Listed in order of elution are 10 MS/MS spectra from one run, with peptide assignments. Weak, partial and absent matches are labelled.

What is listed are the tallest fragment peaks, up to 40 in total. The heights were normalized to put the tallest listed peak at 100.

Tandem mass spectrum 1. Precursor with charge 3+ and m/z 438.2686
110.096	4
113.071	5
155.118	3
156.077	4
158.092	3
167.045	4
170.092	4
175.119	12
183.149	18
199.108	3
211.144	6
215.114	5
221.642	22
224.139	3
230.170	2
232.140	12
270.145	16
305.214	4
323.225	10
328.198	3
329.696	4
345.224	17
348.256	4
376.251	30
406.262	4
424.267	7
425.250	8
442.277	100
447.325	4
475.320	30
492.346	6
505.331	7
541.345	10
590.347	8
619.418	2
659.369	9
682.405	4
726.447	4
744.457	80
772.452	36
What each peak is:
| m/z | ion |
|---|---|
| 175.12 | y1 +R |
| 232.14 | y2 +G |
| 345.22 | y3 +I |
| 442.28 | y4 +P |
| 221.64 | y4++ |
| 541.35 | y5 +V |
| 376.25 | b1 +[TMTpro]-A |
| 475.32 | b2 +V |
| 590.35 | b3 +D |
| 659.37 | b4 +S[Dehydrated] |
| 772.45 | b5 +L |
| 158.09 | y1-NH3 |
| 215.11 | y2-NH3 |
| 328.20 | y3-NH3 |
| 424.27 | y4-H2O |
| 425.25 | y4-NH3 |
| 348.26 | a1 |
| 447.33 | a2 |
| 744.46 | a5 |
| 183.15 | PI-CO internal |
| 211.14 | PI internal |
| 305.21 | cleaved tag |
Sequence: [TMTpro]-AVDS[Dehydrated]LVPIGR - strong
Mods: a TMTpro tag on the N-terminus and dehydration on S4; Chemical formula: C53[13C]7H102N14[15N]2O16; Precursor neutral mass: 1311.784 Da

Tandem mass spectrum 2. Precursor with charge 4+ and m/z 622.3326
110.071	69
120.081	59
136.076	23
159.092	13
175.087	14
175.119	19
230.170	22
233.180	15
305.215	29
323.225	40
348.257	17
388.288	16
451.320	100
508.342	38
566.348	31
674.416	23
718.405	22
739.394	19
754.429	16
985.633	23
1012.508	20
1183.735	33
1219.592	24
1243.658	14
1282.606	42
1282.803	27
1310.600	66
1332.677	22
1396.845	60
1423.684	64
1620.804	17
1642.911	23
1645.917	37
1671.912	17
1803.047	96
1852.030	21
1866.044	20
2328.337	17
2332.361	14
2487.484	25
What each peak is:
| m/z | ion |
|---|---|
| 451.32 | y1 +K[TMTpro] |
| 566.35 | y2 +D |
| 754.43 | y4 +ST |
| 739.39 | b4 |
| 1012.51 | b6 +LC[Carbamidomethyl] |
| 110.07 | Imm-H |
| 136.08 | Imm-Y |
| 305.22 | cleaved tag |
Sequence: [TMTpro]-EAYALC[Carbamidomethyl]HC[Carbamidomethyl]LPVLSTDK[TMTpro] at M+1 - strong
Mods: a TMTpro tag on the N-terminus, carbamidomethylation on C6, carbamidomethylation on C8 and a TMTpro tag on K16; Chemical formula: C97[13C]14H179N23[15N]4O32S2; Precursor neutral mass: 2485.301 Da (M+1 peak)

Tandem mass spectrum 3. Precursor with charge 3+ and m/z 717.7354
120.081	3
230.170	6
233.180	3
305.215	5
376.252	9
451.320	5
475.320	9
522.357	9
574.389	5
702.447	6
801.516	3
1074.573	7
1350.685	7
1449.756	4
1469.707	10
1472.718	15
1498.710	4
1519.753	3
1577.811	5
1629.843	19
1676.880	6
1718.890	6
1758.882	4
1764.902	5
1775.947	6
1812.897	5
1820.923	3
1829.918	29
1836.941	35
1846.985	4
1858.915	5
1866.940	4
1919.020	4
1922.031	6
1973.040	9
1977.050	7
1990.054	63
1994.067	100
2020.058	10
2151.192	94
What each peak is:
| m/z | ion |
|---|---|
| 451.32 | y1 +K[TMTpro] |
| 522.36 | y2 +A |
| 1350.69 | y10 |
| 1449.76 | y11 +V |
| 1577.81 | y12 +Q |
| 1676.88 | y13 +V |
| 1775.95 | y14 +V |
| 376.25 | b1 +[TMTpro]-A |
| 475.32 | b2 +V |
| 574.39 | b3 +V |
| 702.45 | b4 +Q |
| 801.52 | b5 +V |
| 1629.84 | b13 |
| 2151.19 | precursor |
| 120.08 | Imm-F |
| 305.22 | cleaved tag |
Sequence: [TMTpro]-AVVQVFEGTSGIDAK[TMTpro], carrying a sodium ion in place of a proton (+21.982 Da) at an undetermined site - strong
Precursor neutral mass: 2150.184 Da

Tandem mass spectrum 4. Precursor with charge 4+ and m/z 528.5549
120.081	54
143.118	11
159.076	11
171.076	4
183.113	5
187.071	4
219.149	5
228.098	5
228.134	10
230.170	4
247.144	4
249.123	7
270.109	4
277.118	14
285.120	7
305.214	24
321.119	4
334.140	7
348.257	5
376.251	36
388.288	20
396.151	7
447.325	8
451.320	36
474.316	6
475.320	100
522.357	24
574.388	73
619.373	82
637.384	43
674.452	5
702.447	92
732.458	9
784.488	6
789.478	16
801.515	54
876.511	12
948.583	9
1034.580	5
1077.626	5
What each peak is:
| m/z | ion |
|---|---|
| 451.32 | y1 +K[TMTpro] |
| 522.36 | y2 +A |
| 619.37 | y3 +D[Dehydrated] |
| 732.46 | y4 +I |
| 789.48 | y5 +G |
| 876.51 | y6 +S |
| 1034.58 | y8 +GT |
| 376.25 | b1 +[TMTpro]-A |
| 475.32 | b2 +V |
| 574.39 | b3 +V |
| 702.45 | b4 +Q |
| 801.52 | b5 +V |
| 948.58 | b6 +F |
| 1077.63 | b7 +E |
| 784.49 | b5-NH3 |
| 348.26 | a1 |
| 447.33 | a2 |
| 674.45 | a4 |
| 159.08 | GT internal |
| 187.07 | EG internal |
| 219.15 | VF-CO internal |
| 228.13 | VQ internal |
| 247.14 | VF internal |
| 249.12 | FE-CO internal |
| 277.12 | FE internal |
| 334.14 | FEG internal |
| 120.08 | Imm-F |
| 305.21 | cleaved tag |
Sequence: [TMTpro]-AVVQVFEGTSGID[Dehydrated]AK[TMTpro] - strong
Mods: a TMTpro tag on the N-terminus, dehydration on D13 and a TMTpro tag on K15; Chemical formula: C83[13C]14H157N19[15N]4O28; Precursor neutral mass: 2110.190 Da

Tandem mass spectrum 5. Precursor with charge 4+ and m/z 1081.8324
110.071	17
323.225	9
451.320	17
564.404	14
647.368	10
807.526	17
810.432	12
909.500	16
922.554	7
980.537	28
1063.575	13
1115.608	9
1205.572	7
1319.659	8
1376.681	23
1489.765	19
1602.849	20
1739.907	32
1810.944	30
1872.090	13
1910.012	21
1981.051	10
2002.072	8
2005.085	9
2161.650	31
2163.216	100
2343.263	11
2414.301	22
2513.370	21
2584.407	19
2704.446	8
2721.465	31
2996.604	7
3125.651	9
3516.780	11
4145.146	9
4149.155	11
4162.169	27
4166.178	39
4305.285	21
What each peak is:
| m/z | ion |
|---|---|
| 451.32 | y1 +K[TMTpro] |
| 564.40 | y2 +L |
| 807.53 | y5 +GSV |
| 922.55 | y6 +D |
| 1115.61 | y14++ |
| 1319.66 | b10 |
| 1376.68 | b11 +G |
| 1489.77 | b12 +L |
| 1602.85 | b13 +I |
| 1739.91 | b14 +H |
| 1810.94 | b15 +A |
| 1910.01 | b16 +V |
| 1981.05 | b17 +A |
| 2704.45 | y19-H2O |
| 110.07 | Imm-H |
Sequence: [TMTpro]-QTIGN[Ammonia-loss]SC[Carbamidomethyl]GTIGLIHAVANNQDK[TMTpro]LEFEDGSVLK[TMTpro] - very weak / [TMTpro]-Q[Ammonia-loss]TIGNSC[Carbamidomethyl]GTIGLIHAVANNQDK[TMTpro]LEFEDGSVLK[TMTpro] - very weak
Precursor neutral mass: 4323.300 Da

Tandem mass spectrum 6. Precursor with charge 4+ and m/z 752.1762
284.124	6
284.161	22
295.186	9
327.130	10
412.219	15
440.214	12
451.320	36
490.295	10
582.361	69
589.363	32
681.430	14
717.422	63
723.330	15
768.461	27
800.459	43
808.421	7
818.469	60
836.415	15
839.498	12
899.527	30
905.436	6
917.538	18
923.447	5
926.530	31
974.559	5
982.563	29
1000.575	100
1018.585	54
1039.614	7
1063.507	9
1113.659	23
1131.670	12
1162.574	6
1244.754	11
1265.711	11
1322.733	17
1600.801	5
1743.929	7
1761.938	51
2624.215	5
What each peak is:
| m/z | ion |
|---|---|
| 451.32 | y1 +K[TMTpro] |
| 582.36 | y2 +M |
| 681.43 | y3 +V |
| 768.46 | y4 +S |
| 839.50 | y5 +A |
| 926.53 | y6 +S |
| 1039.61 | y7 +I |
| 1265.71 | y9 +PE |
| 1322.73 | y10 +G |
| 1761.94 | y15 |
| 490.30 | b3 +[TMTpro]-AGG |
| 589.36 | b4 +V |
| 717.42 | b5 +Q |
| 818.47 | b6 +T |
| 917.54 | b7 +V |
| 1018.59 | b8 +T |
| 1131.67 | b9 +L |
| 1244.75 | b10 +I |
| 1743.93 | y15-H2O |
| 800.46 | b6-H2O |
| 899.53 | b7-H2O |
| 1000.58 | b8-H2O |
| 1113.66 | b9-H2O |
| 284.12 | GPE internal |
| 327.13 | PGDG internal |
| 440.21 | PGDGI internal |
Sequence: [TMTpro]-AGGVQTVTLIPGDGIGPEISASVMK[TMTpro] - very strong
Mods: a TMTpro tag on the N-terminus and a TMTpro tag on K25; Chemical formula: C120[13C]14H227N29[15N]4O41S; Precursor neutral mass: 3004.676 Da; Specificity: one end was not made by the enzyme

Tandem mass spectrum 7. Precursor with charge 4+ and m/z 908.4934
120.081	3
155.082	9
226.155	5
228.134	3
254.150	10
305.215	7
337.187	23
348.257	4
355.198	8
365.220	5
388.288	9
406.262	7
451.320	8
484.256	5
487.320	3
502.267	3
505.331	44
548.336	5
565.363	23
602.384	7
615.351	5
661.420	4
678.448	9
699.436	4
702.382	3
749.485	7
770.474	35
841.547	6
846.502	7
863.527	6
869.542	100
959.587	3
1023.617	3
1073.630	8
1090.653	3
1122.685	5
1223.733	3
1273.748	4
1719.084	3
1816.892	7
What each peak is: nothing assigned
Sequence: unassigned
Precursor neutral mass: 3629.944 Da

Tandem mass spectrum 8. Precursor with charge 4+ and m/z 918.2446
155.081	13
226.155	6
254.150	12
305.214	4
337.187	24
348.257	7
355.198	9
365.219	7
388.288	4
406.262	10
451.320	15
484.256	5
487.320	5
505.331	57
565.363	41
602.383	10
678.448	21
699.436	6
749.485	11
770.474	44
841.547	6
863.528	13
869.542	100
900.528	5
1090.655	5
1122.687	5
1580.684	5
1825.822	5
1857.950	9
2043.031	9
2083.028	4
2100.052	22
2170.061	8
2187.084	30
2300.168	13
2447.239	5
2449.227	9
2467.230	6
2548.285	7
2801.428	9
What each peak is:
| m/z | ion |
|---|---|
| 451.32 | y1 +K[TMTpro] |
| 565.36 | y2 +N |
| 678.45 | y3 +I |
| 749.49 | y4 +A |
| 863.53 | y5 +N |
| 1090.66 | y7 +NL |
| 1857.95 | y14 |
| 2043.03 | y16 +GQ |
| 2100.05 | y17 +G |
| 2187.08 | y18 +S |
| 2300.17 | y19 +L |
| 2447.24 | y20 +F |
| 2548.29 | y21 +T |
| 2801.43 | y24 +PGV |
| 406.26 | b1 +[TMTpro]-T |
| 505.33 | b2 +V |
| 602.38 | b3 +P |
| 699.44 | b4 +P |
| 770.47 | b5 +A |
| 869.54 | b6 +V |
| 1122.69 | b9 +PGV |
| 2467.23 | b22 |
| 2083.03 | y17-NH3 |
| 2170.06 | y18-NH3 |
| 487.32 | b2-H2O |
| 2449.23 | b22-H2O |
| 841.55 | a6 |
| 155.08 | PG internal |
| 254.15 | VPG internal |
| 355.20 | PGVT internal |
| 365.22 | VPPA internal |
| 305.21 | cleaved tag |
Sequence: [TMTpro]-TVPPAVPGVTFLSGGQSEEEASINLNAINK[TMTpro] and a sodium ion in place of a proton (+21.982 Da), position not fixed by the fragments - strong
Precursor neutral mass: 3668.949 Da

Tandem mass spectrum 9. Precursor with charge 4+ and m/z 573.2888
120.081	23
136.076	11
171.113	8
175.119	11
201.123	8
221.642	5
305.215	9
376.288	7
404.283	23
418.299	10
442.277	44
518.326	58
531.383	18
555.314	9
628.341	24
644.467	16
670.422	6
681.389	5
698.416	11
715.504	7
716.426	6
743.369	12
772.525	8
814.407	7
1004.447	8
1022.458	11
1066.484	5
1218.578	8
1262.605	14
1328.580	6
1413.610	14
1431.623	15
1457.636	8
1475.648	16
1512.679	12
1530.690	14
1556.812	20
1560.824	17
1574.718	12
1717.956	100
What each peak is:
| m/z | ion |
|---|---|
| 175.12 | y1 +R |
| 442.28 | y4 +PLG |
| 221.64 | y4++ |
| 628.34 | y6 +GE |
| 743.37 | y7 +D |
| 814.41 | y8 +A |
| 1328.58 | y12 |
| 1475.65 | y13 +F |
| 1574.72 | y14 +V |
| 404.28 | b1 +[TMTpro]-V |
| 518.33 | b2 +N |
| 716.43 | b4 +PT |
| 1262.61 | b8 |
| 1457.64 | y13-H2O |
| 698.42 | b4-H2O |
| 376.29 | a1 |
| 171.11 | LG internal |
| 201.12 | TV internal |
| 120.08 | Imm-F |
| 305.22 | cleaved tag |
Sequence: [TMTpro]-VNPTVFFDITADGEPLGR with a calcium ion in place of two protons (+37.947 Da) (unlocalised) - strong
Precursor neutral mass: 2289.126 Da

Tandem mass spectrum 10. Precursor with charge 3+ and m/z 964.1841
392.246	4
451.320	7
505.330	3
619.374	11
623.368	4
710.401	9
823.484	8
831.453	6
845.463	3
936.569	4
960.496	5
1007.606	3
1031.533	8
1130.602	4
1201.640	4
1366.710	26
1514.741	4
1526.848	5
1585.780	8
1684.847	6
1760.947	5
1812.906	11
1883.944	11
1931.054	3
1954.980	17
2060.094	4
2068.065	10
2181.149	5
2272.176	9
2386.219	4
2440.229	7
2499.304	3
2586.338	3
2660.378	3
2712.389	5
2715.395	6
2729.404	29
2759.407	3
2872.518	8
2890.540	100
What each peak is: nothing assigned
Sequence: unknown
Precursor neutral mass: 2889.530 Da

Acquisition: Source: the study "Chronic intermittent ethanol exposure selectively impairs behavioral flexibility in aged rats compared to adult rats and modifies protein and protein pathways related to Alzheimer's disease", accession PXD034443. The sample was sourced from Rattus norvegicus. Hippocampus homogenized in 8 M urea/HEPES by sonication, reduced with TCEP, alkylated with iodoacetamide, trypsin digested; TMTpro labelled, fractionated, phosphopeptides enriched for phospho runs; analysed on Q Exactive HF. Conditions of this sample: material: hippocampus; time: aged (70 weeks old at start); tmt mix: ethanol gavage and water gavage rats; fraction: 6. Digest: trypsin. Run on Q Exactive HF.